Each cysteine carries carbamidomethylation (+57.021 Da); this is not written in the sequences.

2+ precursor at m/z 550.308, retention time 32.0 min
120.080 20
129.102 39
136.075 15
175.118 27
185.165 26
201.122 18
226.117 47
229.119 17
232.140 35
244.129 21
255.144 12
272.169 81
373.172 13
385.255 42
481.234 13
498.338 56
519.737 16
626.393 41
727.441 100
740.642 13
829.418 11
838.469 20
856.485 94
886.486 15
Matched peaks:
| m/z | ion |
|---|---|
| 175.12 | y1 +R |
| 272.17 | y2 +P |
| 385.26 | y3 +L |
| 498.34 | y4 +I |
| 626.39 | y5 +Q |
| 727.44 | y6 +T |
| 856.49 | y7 +E |
| 244.13 | b3 +GSV |
| 373.17 | b4 +E |
| 255.14 | y2-17 |
| 838.47 | y7-18 |
| 226.12 | b3-18 |
| 201.12 | int. VE-28 |
| 229.12 | int. VE |
Assignment: GSVETQILPR - confident
Chemical formula: C47H82N14O16; Monoisotopic mass: 1098.6033 Da; Share of listed intensity explained: 74%; Bond coverage: 7 of 9; From protein: Adr-2-binding protein 1 (adbp-1, G5EDW1); Measured neutral mass: 1098.601 Da; Residues the ladder does not order: G1-V3

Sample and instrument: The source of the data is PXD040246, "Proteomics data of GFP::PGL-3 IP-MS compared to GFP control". organism=Caenorhabditis elegans. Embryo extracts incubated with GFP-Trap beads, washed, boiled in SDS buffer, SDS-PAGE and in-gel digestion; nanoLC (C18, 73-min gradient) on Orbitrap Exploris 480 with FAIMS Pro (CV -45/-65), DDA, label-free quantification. Recorded for this sample: material: embryos; treatment: heat stress (26 °C); extract: GFP-Trap immunoprecipitation. Proteolysis was carried out with trypsin. Acquisition details: instrument Orbitrap Exploris 480, fragmentation HCD.